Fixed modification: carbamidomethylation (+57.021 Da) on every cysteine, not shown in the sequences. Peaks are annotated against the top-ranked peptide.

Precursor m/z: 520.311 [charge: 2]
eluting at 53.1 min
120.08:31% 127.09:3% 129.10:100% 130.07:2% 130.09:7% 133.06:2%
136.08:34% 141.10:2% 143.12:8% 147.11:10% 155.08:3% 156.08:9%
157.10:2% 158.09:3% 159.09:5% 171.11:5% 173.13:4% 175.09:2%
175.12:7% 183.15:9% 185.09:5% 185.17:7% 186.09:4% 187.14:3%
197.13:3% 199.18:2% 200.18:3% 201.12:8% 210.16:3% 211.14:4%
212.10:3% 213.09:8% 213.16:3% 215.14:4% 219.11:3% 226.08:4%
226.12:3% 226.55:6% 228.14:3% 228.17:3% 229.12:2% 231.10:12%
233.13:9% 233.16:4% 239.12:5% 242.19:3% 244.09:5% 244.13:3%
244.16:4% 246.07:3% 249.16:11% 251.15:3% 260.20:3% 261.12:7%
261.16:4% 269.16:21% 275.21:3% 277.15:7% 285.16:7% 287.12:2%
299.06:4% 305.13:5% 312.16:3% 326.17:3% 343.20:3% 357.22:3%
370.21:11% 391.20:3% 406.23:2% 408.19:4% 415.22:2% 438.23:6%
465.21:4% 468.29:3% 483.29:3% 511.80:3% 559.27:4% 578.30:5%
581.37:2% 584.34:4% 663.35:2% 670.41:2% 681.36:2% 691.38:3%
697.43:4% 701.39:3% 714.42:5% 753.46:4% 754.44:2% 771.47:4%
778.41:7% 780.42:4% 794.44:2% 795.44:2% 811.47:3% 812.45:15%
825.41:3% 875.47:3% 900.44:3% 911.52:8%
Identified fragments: 269.16 y2 +HL, 370.21 y3 +T, 483.29 y4 +I, 584.34 y5 +T, 697.43 y6 +L, 812.45 y7 +D, 911.52 y8 +V, 228.17 b2 +KV, 343.20 b3 +D, 670.41 b6 +LTI, 771.47 b7 +T, 251.15 y2-H2O, 794.44 y7-H2O, 210.16 b2-H2O, 211.14 b2-NH3, 326.17 b3-NH3, 753.46 b7-H2O, 754.44 b7-NH3, 200.18 a2, 511.80 p-NH3++
Candidate: KVDLTITHL
Certainty: very strong
Modifications: none; Intensity explained: 17%; Backbone bonds with an ion: 7 of 8; Species: Fervidobacterium pennivorans; Observed mass: 1038.607 Da; Residues the ladder does not order: H8-L9

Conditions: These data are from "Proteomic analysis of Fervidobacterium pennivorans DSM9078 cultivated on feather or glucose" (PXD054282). Sample origin: Fervidobacterium pennivorans DSM 9078. Sample details: strain: DSM 9078; genome: CP003260. The enzyme used for digestion was trypsin. The measurements were made on Orbitrap Exploris 480.